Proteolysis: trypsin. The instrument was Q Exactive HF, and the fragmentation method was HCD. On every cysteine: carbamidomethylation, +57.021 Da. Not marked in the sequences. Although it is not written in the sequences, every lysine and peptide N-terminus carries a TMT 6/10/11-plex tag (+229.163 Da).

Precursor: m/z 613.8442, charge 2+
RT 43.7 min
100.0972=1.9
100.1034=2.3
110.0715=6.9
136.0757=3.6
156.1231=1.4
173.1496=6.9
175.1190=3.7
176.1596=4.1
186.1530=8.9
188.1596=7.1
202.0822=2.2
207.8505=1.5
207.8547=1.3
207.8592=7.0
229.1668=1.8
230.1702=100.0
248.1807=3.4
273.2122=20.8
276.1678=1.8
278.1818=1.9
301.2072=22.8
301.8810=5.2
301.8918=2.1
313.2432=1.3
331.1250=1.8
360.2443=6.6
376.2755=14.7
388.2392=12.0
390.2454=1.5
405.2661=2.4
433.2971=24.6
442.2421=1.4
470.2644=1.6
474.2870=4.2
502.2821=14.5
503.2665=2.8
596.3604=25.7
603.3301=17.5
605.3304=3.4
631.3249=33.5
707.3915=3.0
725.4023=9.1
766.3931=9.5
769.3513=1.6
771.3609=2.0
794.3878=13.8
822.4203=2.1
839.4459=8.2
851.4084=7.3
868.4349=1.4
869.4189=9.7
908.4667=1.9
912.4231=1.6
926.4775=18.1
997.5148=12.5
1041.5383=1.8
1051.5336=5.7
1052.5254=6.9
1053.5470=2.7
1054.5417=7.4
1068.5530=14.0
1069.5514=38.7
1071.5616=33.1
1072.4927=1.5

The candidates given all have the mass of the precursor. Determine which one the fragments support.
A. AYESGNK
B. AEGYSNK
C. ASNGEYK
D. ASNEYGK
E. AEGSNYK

D: ASNEYGK. Matched fragment ions of the b and y series: 4 for A, 4 for B, 8 for C, 12 for D and 4 for E.

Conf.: near certain
Peak identities: [(136.0757, "immonium Y"), (202.0822, "internal SN"), (230.1702, "whole tag"), (273.2122, "a1"), (301.2072, "b1"), (331.1250, "internal SNE"), (360.2443, "a2"), (376.2755, "y1"), (388.2392, "b2"), (433.2971, "y2"), (474.2870, "a3"), (502.2821, "b3"), (596.3604, "y3"), (603.3301, "a4"), (605.3304, "prec-NH3 2+"), (631.3249, "b4"), (707.3915, "y4-H2O"), (725.4023, "y4"), (766.3931, "a5"), (794.3878, "b5"), (822.4203, "y5-NH3"), (839.4459, "y5"), (851.4084, "b6"), (908.4667, "y6-H2O"), (926.4775, "y6")]